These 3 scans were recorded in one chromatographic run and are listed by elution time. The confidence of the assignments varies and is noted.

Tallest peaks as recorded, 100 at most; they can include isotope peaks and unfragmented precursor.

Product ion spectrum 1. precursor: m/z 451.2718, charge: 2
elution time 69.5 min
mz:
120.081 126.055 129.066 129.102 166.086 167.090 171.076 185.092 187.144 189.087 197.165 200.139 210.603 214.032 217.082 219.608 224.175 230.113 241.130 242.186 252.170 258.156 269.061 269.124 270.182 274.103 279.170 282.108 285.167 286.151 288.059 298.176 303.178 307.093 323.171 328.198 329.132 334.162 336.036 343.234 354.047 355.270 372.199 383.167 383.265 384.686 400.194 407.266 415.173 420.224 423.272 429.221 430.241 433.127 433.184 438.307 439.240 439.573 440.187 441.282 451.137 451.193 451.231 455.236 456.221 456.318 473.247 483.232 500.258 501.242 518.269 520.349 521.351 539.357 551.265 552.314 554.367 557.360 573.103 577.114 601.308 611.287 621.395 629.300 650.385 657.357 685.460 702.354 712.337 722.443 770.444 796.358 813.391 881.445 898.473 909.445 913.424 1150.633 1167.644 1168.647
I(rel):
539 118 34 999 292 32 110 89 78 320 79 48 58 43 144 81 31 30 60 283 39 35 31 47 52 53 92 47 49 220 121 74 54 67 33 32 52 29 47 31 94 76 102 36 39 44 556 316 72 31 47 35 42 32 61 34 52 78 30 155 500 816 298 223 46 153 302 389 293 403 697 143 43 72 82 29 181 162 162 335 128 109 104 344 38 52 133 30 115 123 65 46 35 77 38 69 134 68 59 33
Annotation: 685.460: y7 | 343.234: y7^2 | 217.082: b2 | 274.103: b3 | 657.357: b7 | 770.444: b8 | 189.087: a2
Proposed sequence: SEGAAKLLL (0.45)
Further peaks fit a co-eluting peptide: RENTQTTIKLF/3 at m/z 450.92, with 166.086: y1 | 279.170: y2 | 286.151: b2 | 400.194: b3 | 407.266: y3 | 501.242: b4 | 520.349: y4 | 621.395: y5 | 629.300: b5 | 722.443: y6

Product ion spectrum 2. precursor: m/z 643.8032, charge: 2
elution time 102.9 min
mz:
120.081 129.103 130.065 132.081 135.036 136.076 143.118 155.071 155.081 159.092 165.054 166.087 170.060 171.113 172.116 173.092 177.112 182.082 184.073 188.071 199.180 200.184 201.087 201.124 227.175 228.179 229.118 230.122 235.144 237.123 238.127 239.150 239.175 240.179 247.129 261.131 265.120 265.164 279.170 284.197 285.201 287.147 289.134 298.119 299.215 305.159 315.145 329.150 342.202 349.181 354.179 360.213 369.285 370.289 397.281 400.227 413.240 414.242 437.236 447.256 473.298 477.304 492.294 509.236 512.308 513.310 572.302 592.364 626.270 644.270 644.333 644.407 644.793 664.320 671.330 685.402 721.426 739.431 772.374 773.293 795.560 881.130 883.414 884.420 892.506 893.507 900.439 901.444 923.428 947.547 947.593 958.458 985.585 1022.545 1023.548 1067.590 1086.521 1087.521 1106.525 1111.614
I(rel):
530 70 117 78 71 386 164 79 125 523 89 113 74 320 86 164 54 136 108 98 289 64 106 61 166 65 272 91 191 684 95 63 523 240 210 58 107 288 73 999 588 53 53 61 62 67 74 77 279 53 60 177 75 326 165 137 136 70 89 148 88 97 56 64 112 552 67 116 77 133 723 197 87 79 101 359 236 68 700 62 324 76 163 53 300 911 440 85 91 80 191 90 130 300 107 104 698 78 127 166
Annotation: 182.082: y1 | 329.150: y2 | 671.330: y4 | 900.439: y6 | 1086.521: y7 | 201.087: b2 | 772.374: b6 | 958.458: b7 | 883.414: y6-NH3 | 173.092: a2 | 120.081: imm. F | 136.076: imm. Y | 159.092: imm. W | 884.420: y6-NH3 13C | 901.444: y6 13C | 1087.521: y7 13C
Proposed sequence: AEWQTRWFY (0.99)
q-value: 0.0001
From protein: Oxysterol-binding protein-related protein 2 (OSBPL2, Q9H1P3)
Order taken from the database: A1-E2, Q4-T5

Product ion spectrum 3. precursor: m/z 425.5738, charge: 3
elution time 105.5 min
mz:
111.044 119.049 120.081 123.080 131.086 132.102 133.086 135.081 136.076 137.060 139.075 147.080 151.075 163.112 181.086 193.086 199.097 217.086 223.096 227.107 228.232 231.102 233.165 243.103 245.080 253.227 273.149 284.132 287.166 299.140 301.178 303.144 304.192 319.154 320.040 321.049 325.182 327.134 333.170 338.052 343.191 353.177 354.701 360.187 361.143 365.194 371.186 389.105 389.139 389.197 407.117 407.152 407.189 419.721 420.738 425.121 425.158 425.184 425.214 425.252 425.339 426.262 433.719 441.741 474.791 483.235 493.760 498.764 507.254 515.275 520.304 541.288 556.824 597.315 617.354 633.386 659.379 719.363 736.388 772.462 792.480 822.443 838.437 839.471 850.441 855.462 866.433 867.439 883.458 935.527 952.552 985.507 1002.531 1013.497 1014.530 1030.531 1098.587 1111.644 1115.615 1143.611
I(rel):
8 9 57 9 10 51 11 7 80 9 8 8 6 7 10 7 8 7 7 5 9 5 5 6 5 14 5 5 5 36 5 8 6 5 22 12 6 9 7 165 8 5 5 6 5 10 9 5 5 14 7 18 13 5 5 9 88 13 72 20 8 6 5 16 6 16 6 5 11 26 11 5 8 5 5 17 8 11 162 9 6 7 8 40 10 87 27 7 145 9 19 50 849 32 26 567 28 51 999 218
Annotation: 132.102: y1 | 792.480: y6 | 474.791: y7^2 | 1111.644: y8 | 327.134: b2 | 483.235: b3 | 736.388: b5 | 883.458: b6 | 1030.531: b7 | 1143.611: b8 | 719.363: b5-NH3 | 360.187: b5-NH3^2 | 866.433: b6-NH3 | 433.719: b6-NH3^2 | 1013.497: b7-NH3 | 507.254: b7-NH3^2 | 299.140: a2 | 855.462: a6 | 1002.531: a7 | 1115.615: a8 | 120.081: imm. F | 136.076: imm. Y | 867.439: b6-NH3 13C
Proposed sequence: YYRPRFFLL (0.99)
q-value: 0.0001
From protein: DNA (cytosine-5)-methyltransferase 1 (DNMT1, P26358)
Order taken from the database: P4-R5

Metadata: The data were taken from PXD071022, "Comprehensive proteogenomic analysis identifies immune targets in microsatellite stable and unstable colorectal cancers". Species of origin: Homo sapiens. The sample: material: primary tumor tissue (sigmoid colon); clinical group: colon adenocarcinoma; extract: HLA class I peptides (W6/32 immunoprecipitation). The peptides were not produced by a protease digestion step. Run on Orbitrap Ascend.